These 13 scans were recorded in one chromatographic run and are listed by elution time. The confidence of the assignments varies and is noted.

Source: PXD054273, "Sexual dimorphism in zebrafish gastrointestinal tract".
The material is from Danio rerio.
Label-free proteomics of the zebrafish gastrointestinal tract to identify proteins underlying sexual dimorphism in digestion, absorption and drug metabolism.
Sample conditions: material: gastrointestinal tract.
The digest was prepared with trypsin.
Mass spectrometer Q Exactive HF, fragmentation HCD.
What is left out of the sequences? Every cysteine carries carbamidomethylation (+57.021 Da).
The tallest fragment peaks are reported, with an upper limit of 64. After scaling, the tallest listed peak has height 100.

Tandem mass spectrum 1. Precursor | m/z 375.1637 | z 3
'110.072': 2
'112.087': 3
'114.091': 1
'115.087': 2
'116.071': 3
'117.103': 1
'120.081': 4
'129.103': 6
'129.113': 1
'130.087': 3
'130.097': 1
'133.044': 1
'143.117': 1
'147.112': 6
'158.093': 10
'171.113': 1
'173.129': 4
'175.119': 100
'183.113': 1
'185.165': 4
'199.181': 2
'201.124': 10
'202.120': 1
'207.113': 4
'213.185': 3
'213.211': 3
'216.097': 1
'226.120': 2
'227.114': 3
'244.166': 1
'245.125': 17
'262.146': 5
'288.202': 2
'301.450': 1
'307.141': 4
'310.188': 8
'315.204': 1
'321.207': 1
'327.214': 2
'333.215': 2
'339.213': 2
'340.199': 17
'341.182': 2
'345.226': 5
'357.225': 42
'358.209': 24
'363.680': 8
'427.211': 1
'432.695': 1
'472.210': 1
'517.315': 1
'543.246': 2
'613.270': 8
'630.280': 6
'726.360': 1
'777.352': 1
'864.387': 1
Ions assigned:
y1 +R 175.119
y3 +CH 472.210
y4 +A 543.246
y5 +S 630.280
y6 +F 777.352
y7 +S 864.387
y7^2+ 432.695
y1-NH3 158.093
imm(H) 110.072
imm(R-NH3) 112.087
imm(F) 120.081
imm(R) 129.113
imm(C(cam)) 133.044
Possible sequences:
1. VCSFSACHR (80%)

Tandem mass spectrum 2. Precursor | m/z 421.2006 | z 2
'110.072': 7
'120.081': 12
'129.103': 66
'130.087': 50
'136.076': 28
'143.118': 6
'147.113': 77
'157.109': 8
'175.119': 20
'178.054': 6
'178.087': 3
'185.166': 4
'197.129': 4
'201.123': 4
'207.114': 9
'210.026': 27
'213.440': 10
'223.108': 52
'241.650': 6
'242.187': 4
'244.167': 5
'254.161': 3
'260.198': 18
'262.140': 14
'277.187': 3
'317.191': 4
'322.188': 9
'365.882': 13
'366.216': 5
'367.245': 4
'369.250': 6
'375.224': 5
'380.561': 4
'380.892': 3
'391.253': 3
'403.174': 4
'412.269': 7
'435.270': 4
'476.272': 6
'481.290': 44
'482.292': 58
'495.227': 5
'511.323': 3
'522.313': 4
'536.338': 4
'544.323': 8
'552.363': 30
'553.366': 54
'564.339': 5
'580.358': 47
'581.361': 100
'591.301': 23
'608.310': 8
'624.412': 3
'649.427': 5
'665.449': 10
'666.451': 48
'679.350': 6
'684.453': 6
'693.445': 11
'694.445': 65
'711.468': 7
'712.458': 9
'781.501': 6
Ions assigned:
y1 +K 147.113
y2 +D 262.140
y3 +L 375.224
y4 +T 476.272
y5 +D 591.301
y1-H2O 129.103
y1-NH3 130.087
a2 223.108
imm(Y) 136.076
Possible sequences:
1. SYDTLDK (85%)
Modified residues: none
Calculated mass: 840.3865 Da
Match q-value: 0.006
Organism: Danio rerio

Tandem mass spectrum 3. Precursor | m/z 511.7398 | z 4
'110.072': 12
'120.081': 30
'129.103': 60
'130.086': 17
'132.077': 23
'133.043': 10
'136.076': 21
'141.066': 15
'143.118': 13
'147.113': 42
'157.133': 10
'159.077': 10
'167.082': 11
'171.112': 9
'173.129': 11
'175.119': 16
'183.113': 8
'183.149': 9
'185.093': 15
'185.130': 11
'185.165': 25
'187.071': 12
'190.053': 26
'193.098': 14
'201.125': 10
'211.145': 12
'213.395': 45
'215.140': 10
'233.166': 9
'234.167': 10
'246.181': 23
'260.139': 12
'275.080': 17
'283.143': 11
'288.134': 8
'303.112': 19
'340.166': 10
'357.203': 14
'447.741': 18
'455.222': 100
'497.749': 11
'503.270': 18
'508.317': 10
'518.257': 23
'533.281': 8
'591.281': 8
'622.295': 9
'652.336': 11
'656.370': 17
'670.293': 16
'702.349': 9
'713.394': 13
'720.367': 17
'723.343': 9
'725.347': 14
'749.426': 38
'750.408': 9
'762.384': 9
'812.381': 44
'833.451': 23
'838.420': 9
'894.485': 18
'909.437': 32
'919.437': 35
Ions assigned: nothing assigned
Possible sequences: unassigned

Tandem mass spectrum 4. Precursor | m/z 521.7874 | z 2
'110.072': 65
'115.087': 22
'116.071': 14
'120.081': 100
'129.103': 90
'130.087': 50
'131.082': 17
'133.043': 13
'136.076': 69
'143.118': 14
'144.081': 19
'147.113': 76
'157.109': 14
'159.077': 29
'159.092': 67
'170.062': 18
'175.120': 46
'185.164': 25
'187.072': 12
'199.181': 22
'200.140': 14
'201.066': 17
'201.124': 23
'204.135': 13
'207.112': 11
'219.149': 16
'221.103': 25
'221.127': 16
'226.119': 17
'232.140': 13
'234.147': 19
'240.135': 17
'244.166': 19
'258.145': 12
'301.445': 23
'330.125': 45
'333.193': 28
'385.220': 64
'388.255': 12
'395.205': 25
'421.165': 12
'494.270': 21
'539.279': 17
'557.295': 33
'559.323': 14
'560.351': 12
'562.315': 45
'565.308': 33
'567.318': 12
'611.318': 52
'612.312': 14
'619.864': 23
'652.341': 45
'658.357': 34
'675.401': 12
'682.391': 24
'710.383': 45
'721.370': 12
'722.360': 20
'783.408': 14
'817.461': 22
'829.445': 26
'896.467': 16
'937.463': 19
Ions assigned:
y1 +K 147.113
y2 +W 333.193
y5 +PEV 658.357
b3 +RLD 385.220
b5 +PE 611.318
b6 +V 710.383
b7 +W 896.467
y1-H2O 129.103
y1-NH3 130.087
a6 682.391
imm(W) 159.092
Possible sequences:
1. RLDPEVWK (60%)

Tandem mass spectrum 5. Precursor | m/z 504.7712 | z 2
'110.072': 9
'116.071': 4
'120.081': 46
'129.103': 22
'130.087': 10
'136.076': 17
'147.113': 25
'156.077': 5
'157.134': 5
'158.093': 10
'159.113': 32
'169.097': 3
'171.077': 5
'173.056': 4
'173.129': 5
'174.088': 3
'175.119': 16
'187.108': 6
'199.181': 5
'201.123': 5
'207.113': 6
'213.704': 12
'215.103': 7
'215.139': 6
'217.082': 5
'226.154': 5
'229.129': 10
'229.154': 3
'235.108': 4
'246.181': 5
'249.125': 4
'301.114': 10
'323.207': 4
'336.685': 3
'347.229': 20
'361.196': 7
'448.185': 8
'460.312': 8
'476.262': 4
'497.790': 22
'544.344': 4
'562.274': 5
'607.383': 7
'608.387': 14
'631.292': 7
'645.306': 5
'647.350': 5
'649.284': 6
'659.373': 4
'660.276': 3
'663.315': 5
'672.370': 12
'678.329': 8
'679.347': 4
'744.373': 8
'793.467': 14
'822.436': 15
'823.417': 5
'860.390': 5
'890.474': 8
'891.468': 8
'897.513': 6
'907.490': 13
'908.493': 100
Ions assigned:
y1 +K 147.113
y5 544.344
y6 +D 659.373
y7 +Y 822.436
b2 +SV 187.108
y1-H2O 129.103
y1-NH3 130.087
y2-NH3 201.123
b2-H2O 169.097
a2 159.113
imm(Y) 136.076
Possible sequences:
1. SVYDNLVAK (80%)

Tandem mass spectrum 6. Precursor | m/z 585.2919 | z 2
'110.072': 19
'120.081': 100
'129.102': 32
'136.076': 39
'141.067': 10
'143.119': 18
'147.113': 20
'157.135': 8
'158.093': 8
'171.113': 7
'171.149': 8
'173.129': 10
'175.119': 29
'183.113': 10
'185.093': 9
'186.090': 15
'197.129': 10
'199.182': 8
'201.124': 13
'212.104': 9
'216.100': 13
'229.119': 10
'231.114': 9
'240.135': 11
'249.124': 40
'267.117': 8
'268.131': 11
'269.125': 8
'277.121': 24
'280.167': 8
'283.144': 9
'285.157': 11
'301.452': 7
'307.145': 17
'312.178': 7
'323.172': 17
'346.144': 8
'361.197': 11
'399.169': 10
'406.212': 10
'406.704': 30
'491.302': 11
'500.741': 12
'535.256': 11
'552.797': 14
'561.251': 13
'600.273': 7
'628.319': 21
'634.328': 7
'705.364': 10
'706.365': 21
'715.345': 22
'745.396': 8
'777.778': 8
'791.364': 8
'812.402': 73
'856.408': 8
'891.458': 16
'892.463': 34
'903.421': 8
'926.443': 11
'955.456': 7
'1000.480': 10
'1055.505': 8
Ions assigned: nothing assigned
Possible sequences: none found

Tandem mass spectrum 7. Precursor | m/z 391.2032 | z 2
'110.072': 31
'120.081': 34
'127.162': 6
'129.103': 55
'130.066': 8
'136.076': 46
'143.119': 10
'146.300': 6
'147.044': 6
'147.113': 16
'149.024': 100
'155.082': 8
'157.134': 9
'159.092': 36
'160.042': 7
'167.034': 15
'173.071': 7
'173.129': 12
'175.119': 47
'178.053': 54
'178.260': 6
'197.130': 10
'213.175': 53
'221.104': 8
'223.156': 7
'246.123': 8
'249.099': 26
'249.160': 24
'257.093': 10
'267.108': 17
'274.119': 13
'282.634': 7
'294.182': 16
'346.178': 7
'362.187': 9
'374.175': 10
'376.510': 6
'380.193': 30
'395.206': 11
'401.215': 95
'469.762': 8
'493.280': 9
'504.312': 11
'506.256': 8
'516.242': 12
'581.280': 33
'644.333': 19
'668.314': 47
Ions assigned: nothing assigned
Possible sequences: no peptide assigned

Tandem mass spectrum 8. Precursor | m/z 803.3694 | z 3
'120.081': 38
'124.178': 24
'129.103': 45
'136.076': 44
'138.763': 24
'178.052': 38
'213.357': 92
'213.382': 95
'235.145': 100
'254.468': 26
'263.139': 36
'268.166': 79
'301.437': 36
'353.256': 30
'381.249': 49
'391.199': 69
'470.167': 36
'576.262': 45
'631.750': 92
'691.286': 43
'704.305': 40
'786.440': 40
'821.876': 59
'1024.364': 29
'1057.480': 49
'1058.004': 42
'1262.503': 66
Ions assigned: nothing assigned
Possible sequences: not identified

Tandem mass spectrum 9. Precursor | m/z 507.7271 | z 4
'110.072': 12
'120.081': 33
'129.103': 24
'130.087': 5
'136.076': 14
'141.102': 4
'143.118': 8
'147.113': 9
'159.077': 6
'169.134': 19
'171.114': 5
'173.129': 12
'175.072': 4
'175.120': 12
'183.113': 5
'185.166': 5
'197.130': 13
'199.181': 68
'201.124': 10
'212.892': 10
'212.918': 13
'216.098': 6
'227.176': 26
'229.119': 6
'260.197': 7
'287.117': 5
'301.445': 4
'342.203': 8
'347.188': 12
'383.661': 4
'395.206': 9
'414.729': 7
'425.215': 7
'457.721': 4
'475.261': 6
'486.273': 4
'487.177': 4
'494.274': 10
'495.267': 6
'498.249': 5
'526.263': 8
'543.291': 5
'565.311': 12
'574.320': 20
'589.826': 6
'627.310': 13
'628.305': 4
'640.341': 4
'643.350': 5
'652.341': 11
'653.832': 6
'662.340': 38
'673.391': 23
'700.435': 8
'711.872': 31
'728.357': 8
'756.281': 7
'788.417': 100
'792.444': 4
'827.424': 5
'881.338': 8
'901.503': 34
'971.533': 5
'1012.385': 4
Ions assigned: nothing assigned
Possible sequences: unidentified
Part of the spectrum fits: ILDVAQDLK (2+, m/z 507.80): y1 147.113, b2 227.176, y2 260.197, b3 342.203, y5 574.320, y6 673.391, y7 788.417, y8 901.503

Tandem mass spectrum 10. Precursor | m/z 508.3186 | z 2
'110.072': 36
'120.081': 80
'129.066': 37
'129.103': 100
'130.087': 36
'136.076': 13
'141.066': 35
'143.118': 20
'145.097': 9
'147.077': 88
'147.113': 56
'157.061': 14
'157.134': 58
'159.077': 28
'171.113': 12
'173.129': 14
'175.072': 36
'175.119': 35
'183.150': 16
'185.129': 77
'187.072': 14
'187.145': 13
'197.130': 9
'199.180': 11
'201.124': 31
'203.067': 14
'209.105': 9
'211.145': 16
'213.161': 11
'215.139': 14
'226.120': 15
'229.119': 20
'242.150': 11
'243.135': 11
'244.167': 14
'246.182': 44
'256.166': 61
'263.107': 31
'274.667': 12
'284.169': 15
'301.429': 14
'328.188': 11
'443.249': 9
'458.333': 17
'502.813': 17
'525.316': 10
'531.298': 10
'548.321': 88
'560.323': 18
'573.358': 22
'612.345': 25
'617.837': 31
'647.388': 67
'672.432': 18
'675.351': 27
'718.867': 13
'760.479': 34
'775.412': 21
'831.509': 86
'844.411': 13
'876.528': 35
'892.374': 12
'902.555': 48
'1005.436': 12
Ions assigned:
y1 +R 175.119
y4 +PLY 548.321
y4^2+ 274.667
y5 +V 647.388
y6 +I 760.479
y7 +A 831.509
y8 +A 902.555
b2 +IA 185.129
b3 +A 256.166
y4-NH3 531.298
a2 157.134
imm(Y) 136.076
Possible sequences:
1. IAAIVPLYR (95%)
Modified residues: none
Calculated mass: 1014.6226 Da
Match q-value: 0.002
Organism: Danio rerio

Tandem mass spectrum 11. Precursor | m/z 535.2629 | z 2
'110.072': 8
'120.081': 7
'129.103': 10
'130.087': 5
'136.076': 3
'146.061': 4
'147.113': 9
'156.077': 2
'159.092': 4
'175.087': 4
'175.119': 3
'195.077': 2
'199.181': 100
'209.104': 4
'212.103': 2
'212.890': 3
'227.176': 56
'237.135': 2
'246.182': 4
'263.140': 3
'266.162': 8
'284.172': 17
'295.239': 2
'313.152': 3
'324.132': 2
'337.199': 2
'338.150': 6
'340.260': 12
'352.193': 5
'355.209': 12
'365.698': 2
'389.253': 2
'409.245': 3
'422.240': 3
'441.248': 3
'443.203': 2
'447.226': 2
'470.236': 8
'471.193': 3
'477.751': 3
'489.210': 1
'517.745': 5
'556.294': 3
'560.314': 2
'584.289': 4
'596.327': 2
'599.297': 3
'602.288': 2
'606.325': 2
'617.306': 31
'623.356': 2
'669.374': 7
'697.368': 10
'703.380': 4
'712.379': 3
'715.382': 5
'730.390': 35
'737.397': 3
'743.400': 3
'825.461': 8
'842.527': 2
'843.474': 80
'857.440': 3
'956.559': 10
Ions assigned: nothing assigned
Possible sequences: no peptide assigned

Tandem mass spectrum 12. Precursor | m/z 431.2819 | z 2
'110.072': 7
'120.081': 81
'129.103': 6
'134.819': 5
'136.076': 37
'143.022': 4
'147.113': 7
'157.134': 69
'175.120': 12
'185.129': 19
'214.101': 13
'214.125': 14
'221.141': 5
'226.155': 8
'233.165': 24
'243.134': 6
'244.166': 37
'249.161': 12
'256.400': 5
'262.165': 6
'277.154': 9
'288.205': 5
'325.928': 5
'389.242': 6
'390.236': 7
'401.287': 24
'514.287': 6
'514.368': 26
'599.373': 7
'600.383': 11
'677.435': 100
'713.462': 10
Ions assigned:
y1 +R 175.120
y2 +I 288.205
y3 +L 401.287
y4 +L 514.368
y5 +Y 677.435
b2 +AI 185.129
a2 157.134
internal-IY-CO 249.161
internal-IY 277.154
internal-IYL 390.236
imm(Y) 136.076
Possible sequences:
1. AIYLLIR (90%)
Modified residues: none
Calculated mass: 860.5484 Da
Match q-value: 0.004
Organism: Danio rerio

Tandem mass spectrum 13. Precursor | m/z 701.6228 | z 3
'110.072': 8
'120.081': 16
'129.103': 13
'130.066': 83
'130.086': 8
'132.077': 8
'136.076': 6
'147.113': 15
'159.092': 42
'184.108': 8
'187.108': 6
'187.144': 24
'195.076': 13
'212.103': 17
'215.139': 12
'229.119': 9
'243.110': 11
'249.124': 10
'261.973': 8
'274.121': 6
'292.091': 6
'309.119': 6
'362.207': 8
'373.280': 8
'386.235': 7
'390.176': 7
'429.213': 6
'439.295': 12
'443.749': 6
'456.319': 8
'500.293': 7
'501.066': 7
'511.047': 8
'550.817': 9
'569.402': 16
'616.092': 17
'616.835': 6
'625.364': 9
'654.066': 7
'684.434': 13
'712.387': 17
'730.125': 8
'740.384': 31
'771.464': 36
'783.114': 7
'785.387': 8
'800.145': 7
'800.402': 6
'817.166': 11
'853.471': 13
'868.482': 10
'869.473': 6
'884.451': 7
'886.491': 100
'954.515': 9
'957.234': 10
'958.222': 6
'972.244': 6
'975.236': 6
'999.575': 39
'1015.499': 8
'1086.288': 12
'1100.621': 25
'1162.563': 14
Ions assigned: nothing assigned
Possible sequences: no reliable match